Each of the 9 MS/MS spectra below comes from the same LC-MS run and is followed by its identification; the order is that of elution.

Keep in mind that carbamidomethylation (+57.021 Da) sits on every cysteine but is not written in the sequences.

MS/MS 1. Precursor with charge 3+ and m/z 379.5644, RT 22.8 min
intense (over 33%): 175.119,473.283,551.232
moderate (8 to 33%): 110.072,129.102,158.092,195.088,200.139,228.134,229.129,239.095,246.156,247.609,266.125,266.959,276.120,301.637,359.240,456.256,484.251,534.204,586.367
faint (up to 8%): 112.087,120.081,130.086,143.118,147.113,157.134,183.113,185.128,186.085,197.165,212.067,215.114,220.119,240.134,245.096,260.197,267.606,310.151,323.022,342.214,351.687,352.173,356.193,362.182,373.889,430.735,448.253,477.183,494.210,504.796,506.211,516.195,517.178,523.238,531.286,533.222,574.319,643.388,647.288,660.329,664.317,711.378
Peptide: KLALHGQELK
Confidence: strong
Modifications: none | Molecular formula: C51H89N15O14 | Calculated mass: 1135.6713 Da | Intensity explained: 12% | Backbone bonds with an ion: 6 of 9 | Neutral mass: 1135.671 Da | Order taken from the database: A3-L4, G6-E8
Assigned peaks:
m/z 147.113: y1
m/z 260.197: y2
m/z 574.319: y5
m/z 711.378: y6
m/z 356.193: y6^2
m/z 448.253: y8^2
m/z 504.796: y9^2
m/z 129.102: y1-H2O
m/z 130.086: y1-NH3
m/z 430.735: b8-NH3^2
m/z 373.889: parent-NH3^3
m/z 110.072: immonium H

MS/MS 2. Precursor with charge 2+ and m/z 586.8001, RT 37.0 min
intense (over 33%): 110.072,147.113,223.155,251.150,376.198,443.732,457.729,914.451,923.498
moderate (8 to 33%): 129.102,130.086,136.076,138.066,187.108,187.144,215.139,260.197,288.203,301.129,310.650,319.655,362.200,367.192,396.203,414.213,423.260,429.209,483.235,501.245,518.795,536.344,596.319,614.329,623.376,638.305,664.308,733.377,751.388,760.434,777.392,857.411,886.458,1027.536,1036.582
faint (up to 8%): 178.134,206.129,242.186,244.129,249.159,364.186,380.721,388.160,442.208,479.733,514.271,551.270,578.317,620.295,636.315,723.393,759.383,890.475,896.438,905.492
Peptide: TLTPDANGDLR
Confidence: strong
Modifications: none | Molecular formula: C48H81N15O19 | Calculated mass: 1171.5833 Da | Intensity explained: 5% | Backbone bonds with an ion: 3 of 10 | Neutral mass: 1171.586 Da | Order taken from the database: T1-L2, P4-D9, L10-R11
Assigned peaks:
m/z 288.203: y2
m/z 857.411: y8
m/z 429.209: y8^2
m/z 479.733: y9^2
m/z 215.139: b2
m/z 187.144: a2

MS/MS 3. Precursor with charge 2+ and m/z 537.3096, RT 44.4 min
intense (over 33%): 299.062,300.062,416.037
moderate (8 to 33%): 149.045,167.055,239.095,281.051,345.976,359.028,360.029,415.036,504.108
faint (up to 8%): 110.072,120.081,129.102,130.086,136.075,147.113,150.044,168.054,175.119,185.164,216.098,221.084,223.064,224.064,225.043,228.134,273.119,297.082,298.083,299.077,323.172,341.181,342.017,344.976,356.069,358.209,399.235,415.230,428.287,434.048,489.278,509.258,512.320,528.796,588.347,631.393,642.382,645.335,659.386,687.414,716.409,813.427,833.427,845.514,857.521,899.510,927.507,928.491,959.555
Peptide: RIEIFGPNK
Confidence: strong
Modifications: none | Molecular formula: C49H80N14O13 | Calculated mass: 1072.6029 Da | Intensity explained: 8% | Backbone bonds with an ion: 5 of 8 | Neutral mass: 1072.605 Da | Order taken from the database: R1-E3, P7-N8
Assigned peaks:
m/z 147.113: y1
m/z 358.209: y3
m/z 415.230: y4
m/z 399.235: b3
m/z 512.320: b4
m/z 659.386: b5
m/z 716.409: b6
m/z 927.507: b8
m/z 129.102: y1-H2O
m/z 130.086: y1-NH3
m/z 341.181: y3-NH3
m/z 631.393: a5
m/z 899.510: a8
m/z 528.796: parent-NH3^2
m/z 120.081: immonium F

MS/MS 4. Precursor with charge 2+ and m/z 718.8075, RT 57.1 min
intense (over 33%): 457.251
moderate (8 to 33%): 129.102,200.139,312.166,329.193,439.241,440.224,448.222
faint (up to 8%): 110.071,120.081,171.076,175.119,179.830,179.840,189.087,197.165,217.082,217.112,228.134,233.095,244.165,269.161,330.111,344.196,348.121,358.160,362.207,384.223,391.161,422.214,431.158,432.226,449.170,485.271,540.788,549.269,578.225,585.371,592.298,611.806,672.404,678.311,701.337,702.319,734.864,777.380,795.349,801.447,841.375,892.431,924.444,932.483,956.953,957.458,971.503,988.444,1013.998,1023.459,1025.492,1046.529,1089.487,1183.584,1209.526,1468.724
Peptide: TDMTFYETPM(+15.99)GK
Confidence: strong
Modifications: oxidation on M10 | Molecular formula: C62H93N13O22S2 | Calculated mass: 1435.6000 Da | Intensity explained: 22% | Backbone bonds with an ion: 7 of 11 | Neutral mass: 1435.600 Da | Order taken from the database: T1-D2, P9-K12
Assigned peaks:
m/z 448.222: y4
m/z 549.269: y5
m/z 678.311: y6
m/z 841.375: y7
m/z 988.444: y8
m/z 1089.487: y9
m/z 217.082: b2
m/z 348.121: b3
m/z 449.170: b4
m/z 129.102: y1-H2O
m/z 384.223: y4-CH4SO
m/z 485.271: y5-CH4SO
m/z 777.380: y7-CH4SO
m/z 924.444: y8-CH4SO
m/z 1025.492: y9-CH4SO
m/z 330.111: b3-H2O
m/z 431.158: b4-H2O
m/z 578.225: b5-H2O
m/z 189.087: a2
m/z 120.081: immonium F
Probable second peptide in the scan: KLEDISPSTHNMESPIVTR/3 at m/z 718.70, with y1 175.119, y5 585.371, y6 672.404, y7 801.447, y8 932.483, b9 971.503, y9 1046.529, y10 1183.584, y13 1468.724

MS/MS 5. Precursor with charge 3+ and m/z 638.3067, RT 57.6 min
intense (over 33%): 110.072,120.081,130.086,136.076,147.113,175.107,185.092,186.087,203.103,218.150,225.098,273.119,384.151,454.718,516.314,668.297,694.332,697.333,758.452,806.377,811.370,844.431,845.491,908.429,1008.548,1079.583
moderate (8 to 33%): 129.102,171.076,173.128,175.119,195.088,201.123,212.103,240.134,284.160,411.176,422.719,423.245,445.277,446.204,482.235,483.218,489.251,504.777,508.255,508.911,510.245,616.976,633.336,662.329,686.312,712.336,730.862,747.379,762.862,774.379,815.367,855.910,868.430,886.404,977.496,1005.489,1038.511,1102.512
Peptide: TTVSHWVGHPNFEM(+15.99)VR
Confidence: very strong
Modifications: oxidation on M14 | Molecular formula: C85H125N25O24S | Calculated mass: 1911.9050 Da | Intensity explained: 52% | Backbone bonds with an ion: 11 of 15 | Neutral mass: 1911.898 Da | Order taken from the database: F12-V15
Assigned peaks:
m/z 175.119: y1
m/z 697.333: y5
m/z 811.370: y6
m/z 908.429: y7
m/z 454.718: y7^2
m/z 1102.512: y9
m/z 694.332: y11^2
m/z 762.862: y12^2
m/z 806.377: y13^2
m/z 855.910: y14^2
m/z 203.103: b2
m/z 712.336: b6
m/z 868.430: b8
m/z 1005.489: b9
m/z 633.336: y5-CH4SO
m/z 747.379: y6-CH4SO
m/z 844.431: y7-CH4SO
m/z 422.719: y7-CH4SO^2
m/z 446.204: y7-NH3^2
m/z 1038.511: y9-CH4SO
m/z 662.329: y11-CH4SO^2
m/z 730.862: y12-CH4SO^2
m/z 774.379: y13-CH4SO^2
m/z 185.092: b2-H2O
m/z 284.160: b3-H2O
m/z 508.255: b5-H2O
m/z 175.107: a2
m/z 977.496: a9
m/z 616.976: parent-CH4SO^3
m/z 411.176: internal SHW
m/z 510.245: internal VSHW
m/z 110.072: immonium H
m/z 120.081: immonium F

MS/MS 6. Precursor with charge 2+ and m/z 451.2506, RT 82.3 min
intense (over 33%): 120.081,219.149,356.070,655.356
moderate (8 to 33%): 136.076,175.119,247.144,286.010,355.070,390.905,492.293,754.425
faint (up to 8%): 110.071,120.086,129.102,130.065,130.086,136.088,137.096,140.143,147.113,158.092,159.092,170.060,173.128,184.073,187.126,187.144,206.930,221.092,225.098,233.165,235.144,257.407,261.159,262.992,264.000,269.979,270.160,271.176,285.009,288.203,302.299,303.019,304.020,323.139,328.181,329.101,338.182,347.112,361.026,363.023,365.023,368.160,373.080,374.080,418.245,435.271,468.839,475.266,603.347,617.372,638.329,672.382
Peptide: FVYGFLR
Confidence: very strong
Modifications: none | Molecular formula: C46H64N10O9 | Calculated mass: 900.4858 Da | Intensity explained: 65% | Backbone bonds with an ion: 6 of 6 | Neutral mass: 900.487 Da | Order taken from the database: none
Assigned peaks:
m/z 175.119: y1
m/z 288.203: y2
m/z 435.271: y3
m/z 492.293: y4
m/z 655.356: y5
m/z 328.181: y5^2
m/z 754.425: y6
m/z 247.144: b2
m/z 158.092: y1-NH3
m/z 271.176: y2-NH3
m/z 418.245: y3-NH3
m/z 475.266: y4-NH3
m/z 638.329: y5-NH3
m/z 219.149: a2
m/z 221.092: internal YG
m/z 233.165: internal FL-CO
m/z 261.159: internal FL
m/z 368.160: internal YGF
m/z 120.081: immonium F
m/z 136.076: immonium Y

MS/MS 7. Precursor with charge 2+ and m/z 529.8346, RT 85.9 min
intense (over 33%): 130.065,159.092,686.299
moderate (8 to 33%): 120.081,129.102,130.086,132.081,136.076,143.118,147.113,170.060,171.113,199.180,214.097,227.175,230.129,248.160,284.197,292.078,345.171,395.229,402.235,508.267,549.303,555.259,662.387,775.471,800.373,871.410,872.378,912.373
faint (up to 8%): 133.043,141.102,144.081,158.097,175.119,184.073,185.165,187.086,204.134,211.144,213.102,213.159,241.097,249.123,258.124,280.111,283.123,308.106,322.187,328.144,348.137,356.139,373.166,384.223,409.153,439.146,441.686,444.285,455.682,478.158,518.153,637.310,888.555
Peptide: AVLLLFPTGK
Confidence: very strong
Modifications: none | Molecular formula: C52H87N11O12 | Calculated mass: 1057.6536 Da | Intensity explained: 21% | Backbone bonds with an ion: 7 of 9 | Neutral mass: 1057.655 Da | Order taken from the database: A1-V2, P7-T8
Assigned peaks:
m/z 147.113: y1
m/z 204.134: y2
m/z 402.235: y4
m/z 549.303: y5
m/z 662.387: y6
m/z 775.471: y7
m/z 888.555: y8
m/z 171.113: b2
m/z 284.197: b3
m/z 129.102: y1-H2O
m/z 130.086: y1-NH3
m/z 384.223: y4-H2O
m/z 143.118: a2
m/z 120.081: immonium F
Probable second peptide in the scan: WAYEWFR/2 at m/z 529.25, with y1 175.119, b2 258.124, y2 322.187, y3 508.267, y4 637.310, y5 800.373, y6 871.410

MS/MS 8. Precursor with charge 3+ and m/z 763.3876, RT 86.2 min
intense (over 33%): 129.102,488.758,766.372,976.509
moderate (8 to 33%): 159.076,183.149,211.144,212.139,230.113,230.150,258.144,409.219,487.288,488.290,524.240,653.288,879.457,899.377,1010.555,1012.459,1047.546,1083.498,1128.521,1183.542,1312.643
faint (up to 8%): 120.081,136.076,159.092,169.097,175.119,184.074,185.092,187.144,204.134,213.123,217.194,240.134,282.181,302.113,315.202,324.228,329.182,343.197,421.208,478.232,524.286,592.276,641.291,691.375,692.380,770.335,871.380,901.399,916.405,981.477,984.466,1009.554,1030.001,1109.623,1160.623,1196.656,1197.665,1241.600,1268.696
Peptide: TKPPPEGYEEIAPILEDYAR
Confidence: very strong
Modifications: none | Molecular formula: C104H158N24O34 | Calculated mass: 2287.1372 Da | Intensity explained: 57% | Backbone bonds with an ion: 10 of 19 | Neutral mass: 2287.141 Da | Order taken from the database: T1-K2, P4-E10, E16-D17, Y18-A19
Assigned peaks:
m/z 175.119: y1
m/z 409.219: y3
m/z 653.288: y5
m/z 766.372: y6
m/z 879.457: y7
m/z 976.509: y8
m/z 488.758: y8^2
m/z 1047.546: y9
m/z 1160.623: y10
m/z 981.477: y17^2
m/z 1030.001: y18^2
m/z 230.150: b2
m/z 1128.521: b10
m/z 1241.600: b11
m/z 1312.643: b12
m/z 212.139: b2-H2O
m/z 213.123: b2-NH3
m/z 169.097: internal AP
m/z 183.149: internal PI-CO
m/z 211.144: internal PI
m/z 282.181: internal IAP
m/z 324.228: internal PIL
m/z 421.208: internal PPPE
m/z 478.232: internal PPPEG
m/z 641.291: internal PPPEGY
m/z 136.076: immonium Y
Probable second peptide in the scan: TGVASVGFIGFPSVGK/2 at m/z 761.92, with b2 159.076, y2 204.134, b3 258.144, b4 329.182, y5 487.288, y7 691.375

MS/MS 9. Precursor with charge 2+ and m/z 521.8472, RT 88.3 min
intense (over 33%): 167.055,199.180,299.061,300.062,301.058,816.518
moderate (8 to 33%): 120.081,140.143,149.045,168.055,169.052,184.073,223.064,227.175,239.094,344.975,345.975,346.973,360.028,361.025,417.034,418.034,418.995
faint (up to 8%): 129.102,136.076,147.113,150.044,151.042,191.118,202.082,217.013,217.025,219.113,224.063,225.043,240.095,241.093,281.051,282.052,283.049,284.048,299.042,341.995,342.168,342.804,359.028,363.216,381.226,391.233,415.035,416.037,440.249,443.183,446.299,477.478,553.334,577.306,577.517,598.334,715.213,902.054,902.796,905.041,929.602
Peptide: LLGSILSLVK
Confidence: strong
Modifications: none | Molecular formula: C49H91N11O13 | Calculated mass: 1041.6798 Da | Intensity explained: 13% | Backbone bonds with an ion: 4 of 9 | Neutral mass: 1041.680 Da | Order taken from the database: G3-L6, S7-V9
Assigned peaks:
m/z 147.113: y1
m/z 446.299: y4
m/z 816.518: y8
m/z 929.602: y9
m/z 227.175: b2
m/z 129.102: y1-H2O
m/z 199.180: a2

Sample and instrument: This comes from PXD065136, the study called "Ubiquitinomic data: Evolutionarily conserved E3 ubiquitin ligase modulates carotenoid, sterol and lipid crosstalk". The sample comes from Phaffia rhodozyma. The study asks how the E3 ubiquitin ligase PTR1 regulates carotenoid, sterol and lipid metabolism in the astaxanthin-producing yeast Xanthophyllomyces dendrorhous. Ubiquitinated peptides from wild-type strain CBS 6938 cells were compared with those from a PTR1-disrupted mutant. Sample conditions: strain: CBS 6938; genotype: wild type; material: cells; time: 12 h culture; extract: K-ε-GG ubiquitin remnant peptide enrichment. Protease for the digest: trypsin. Instrument used: Q Exactive HF-X. Fragmentation used: HCD.